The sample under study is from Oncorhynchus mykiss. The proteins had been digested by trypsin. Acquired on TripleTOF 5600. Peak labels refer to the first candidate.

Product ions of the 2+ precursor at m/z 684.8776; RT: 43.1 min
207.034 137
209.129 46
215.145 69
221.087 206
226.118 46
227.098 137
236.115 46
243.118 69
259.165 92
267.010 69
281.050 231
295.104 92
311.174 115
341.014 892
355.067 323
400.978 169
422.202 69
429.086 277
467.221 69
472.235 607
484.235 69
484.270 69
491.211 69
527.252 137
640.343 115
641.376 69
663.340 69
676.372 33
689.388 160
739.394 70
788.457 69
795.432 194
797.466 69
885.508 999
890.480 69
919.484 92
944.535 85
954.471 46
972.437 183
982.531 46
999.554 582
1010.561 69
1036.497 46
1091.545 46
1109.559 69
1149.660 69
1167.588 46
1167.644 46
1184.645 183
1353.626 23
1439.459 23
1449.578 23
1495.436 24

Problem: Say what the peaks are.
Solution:
y6: 689.388
y7: 788.457
y8: 885.508
y9: 999.554
y11: 1184.645
b11: 1109.559
y9-NH3: 982.531
b11-H2O: 1091.545
p-NH3++: 676.372
int. NPV: 311.174
int. PVNSE: 527.252

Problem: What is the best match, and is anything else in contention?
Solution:
  ALGQNPVNSEVLK (confidence 99%)